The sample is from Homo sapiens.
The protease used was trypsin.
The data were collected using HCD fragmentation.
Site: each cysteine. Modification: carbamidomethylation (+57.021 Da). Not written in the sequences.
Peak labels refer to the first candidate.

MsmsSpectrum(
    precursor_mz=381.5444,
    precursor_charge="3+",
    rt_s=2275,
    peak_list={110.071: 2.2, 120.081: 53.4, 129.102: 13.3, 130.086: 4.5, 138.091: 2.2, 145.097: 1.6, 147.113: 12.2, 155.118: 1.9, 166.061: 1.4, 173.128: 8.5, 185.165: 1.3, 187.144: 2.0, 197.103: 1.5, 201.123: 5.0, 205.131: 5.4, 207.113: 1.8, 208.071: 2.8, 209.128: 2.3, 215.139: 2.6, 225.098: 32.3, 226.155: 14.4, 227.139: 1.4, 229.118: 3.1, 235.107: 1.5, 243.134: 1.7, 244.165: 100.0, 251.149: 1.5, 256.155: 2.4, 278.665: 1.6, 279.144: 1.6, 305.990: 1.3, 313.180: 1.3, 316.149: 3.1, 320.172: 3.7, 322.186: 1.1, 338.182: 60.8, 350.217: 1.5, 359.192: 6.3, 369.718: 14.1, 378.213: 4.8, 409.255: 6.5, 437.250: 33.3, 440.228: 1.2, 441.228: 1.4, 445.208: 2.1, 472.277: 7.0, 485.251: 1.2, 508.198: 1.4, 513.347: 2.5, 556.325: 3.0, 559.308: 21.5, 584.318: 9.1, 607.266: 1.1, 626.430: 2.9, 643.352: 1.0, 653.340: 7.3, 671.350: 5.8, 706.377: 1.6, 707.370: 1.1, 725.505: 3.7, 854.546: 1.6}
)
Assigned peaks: 147.11 -> y1 | 244.17 -> y2 | 359.19 -> y3 | 472.28 -> y4 | 559.31 -> y5 | 706.38 -> y6 | 225.10 -> b2 | 338.18 -> b3 | 437.25 -> b4 | 584.32 -> b5 | 671.35 -> b6 | 129.10 -> y1-18 | 130.09 -> y1-17 | 226.16 -> y2-18 | 227.14 -> y2-17 | 320.17 -> b3-18 | 653.34 -> b6-18 | 441.23 -> b8-18^2 | 197.10 -> a2 | 409.26 -> a4 | 556.33 -> a5 | 643.35 -> a6 | 173.13 -> int(SI-28) | 201.12 -> int(SI) | 207.11 -> int(FS-28) | 229.12 -> int(ID) | 235.11 -> int(FS) | 251.15 -> int(HL) | 316.15 -> int(SID) | 350.22 -> int(HLV) | 110.07 -> H immonium | 120.08 -> F immonium
Best candidate: SHLVFSIDPK
Confidence: 99%
Modified residues: none | Elemental formula: C53H83N13O15 | Precursor mass error: -1.6 ppm | Share of listed intensity explained: 86% | Bonds covered: 8 of 9 | Protein match: DIS3-like exonuclease 1 (DIS3L, Q8TF46) | Residues: 471-480 | Observed mass: 1141.611 Da | Order not shown by the fragments: S1-H2